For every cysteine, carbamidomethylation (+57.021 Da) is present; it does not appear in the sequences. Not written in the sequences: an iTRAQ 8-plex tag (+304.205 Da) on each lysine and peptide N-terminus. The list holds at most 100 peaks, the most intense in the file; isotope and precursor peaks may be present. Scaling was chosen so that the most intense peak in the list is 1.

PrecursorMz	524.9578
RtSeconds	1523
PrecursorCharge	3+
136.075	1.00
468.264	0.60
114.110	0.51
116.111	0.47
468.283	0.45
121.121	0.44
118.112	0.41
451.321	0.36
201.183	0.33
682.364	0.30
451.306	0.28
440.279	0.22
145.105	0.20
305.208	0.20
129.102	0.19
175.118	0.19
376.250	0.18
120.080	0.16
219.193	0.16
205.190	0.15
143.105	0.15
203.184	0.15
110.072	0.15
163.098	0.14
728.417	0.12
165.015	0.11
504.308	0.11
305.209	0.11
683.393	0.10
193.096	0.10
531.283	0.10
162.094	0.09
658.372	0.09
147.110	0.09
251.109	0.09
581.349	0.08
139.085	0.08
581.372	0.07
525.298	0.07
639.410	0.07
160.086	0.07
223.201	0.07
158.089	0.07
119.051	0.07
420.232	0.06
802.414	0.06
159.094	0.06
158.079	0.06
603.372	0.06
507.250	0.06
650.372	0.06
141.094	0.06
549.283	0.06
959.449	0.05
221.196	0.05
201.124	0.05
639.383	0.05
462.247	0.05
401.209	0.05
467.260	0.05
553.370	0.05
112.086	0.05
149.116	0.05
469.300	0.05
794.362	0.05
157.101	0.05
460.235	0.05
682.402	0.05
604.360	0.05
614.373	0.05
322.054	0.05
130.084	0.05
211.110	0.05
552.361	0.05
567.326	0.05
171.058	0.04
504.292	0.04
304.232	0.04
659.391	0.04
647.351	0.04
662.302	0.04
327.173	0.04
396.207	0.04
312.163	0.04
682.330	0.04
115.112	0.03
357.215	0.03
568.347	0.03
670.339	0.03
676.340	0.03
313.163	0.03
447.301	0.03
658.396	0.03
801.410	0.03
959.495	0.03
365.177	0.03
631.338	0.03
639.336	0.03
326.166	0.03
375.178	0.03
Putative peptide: YVDYGGYK, probability 90%
Modifications: only the fixed ones
Mass error: +4.5 ppm
Intensity explained: 39%
From protein: Tudor domain-containing protein (GARRE1, A0ABI8A734)
Observed mass: 1571.852 Da
Fragment ions: 114.110 -> tag reporter, 115.112 -> tag reporter, 116.111 -> tag reporter, 118.112 -> tag reporter, 121.121 -> tag reporter, 136.075 -> Imm-Y, 305.209 -> tag ion, 440.279 -> a1, 451.321 -> y1, 468.283 -> b1, 614.373 -> y2, 682.364 -> b3, 728.417 -> y4, 959.495 -> b6

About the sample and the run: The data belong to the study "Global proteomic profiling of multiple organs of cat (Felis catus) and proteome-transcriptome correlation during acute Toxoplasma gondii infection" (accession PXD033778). Sample source (organism): Felis catus. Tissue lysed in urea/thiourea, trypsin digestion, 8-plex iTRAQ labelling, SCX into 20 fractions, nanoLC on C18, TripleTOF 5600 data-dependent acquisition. Proteolysis: trypsin. Instrument of acquisition: TripleTOF 5600.